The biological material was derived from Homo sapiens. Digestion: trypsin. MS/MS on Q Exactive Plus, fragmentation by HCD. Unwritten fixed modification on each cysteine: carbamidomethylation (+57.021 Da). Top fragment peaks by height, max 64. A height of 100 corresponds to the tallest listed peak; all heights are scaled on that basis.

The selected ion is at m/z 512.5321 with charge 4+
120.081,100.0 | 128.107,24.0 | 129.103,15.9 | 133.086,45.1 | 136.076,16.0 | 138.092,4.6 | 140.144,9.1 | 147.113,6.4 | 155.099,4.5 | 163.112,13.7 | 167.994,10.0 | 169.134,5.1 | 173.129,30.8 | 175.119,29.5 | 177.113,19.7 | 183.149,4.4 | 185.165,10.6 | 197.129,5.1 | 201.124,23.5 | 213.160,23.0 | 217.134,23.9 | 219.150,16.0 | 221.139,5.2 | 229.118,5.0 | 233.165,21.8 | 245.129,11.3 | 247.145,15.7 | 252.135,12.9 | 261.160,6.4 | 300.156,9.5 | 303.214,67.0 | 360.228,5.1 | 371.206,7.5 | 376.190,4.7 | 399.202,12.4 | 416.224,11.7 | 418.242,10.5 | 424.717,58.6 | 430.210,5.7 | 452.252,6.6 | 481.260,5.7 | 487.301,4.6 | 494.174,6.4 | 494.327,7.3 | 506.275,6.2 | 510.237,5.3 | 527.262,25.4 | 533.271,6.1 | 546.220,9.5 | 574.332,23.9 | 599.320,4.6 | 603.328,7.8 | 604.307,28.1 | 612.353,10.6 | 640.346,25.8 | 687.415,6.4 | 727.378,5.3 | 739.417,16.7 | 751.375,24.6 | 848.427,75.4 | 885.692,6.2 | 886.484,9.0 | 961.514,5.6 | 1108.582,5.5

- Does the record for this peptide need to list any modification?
  No.

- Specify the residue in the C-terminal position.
  It is arginine (R).

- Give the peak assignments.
  Imm-F = 120.08 | a_2 = 173.13 | y_1 = 175.12 | LV-CO internal = 185.17 | b_2 = 201.12 | LV internal = 213.16 | PF-CO internal = 217.13 | VF-CO internal = 219.15 | FL-CO internal = 233.17 | PF internal = 245.13 | VF internal = 247.15 | PPG internal = 252.14 | FL internal = 261.16 | y_2 = 303.21 | LVF internal = 360.23 | y_6^2+ = 376.19 | PPGF internal = 399.20 | y_3 = 418.24 | y_7^2+ = 424.72 | PGFQ internal = 430.21 | b_5 = 452.25 | y_8^2+ = 481.26 | PPGFQ internal = 527.26 | y_4 = 533.27 | PFADD internal = 546.22 | b_6 = 599.32 | y_5 = 604.31 | PPGFQL internal = 640.35 | b_7 = 727.38 | y_6 = 751.38 | y_7 = 848.43 | y_8 = 961.51 | y_9 = 1108.58

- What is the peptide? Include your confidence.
  VTPPGFQLVFLPFADDKR - 99%

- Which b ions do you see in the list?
  b2, b5, b6 and b7.

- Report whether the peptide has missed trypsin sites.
  1, namely after K17.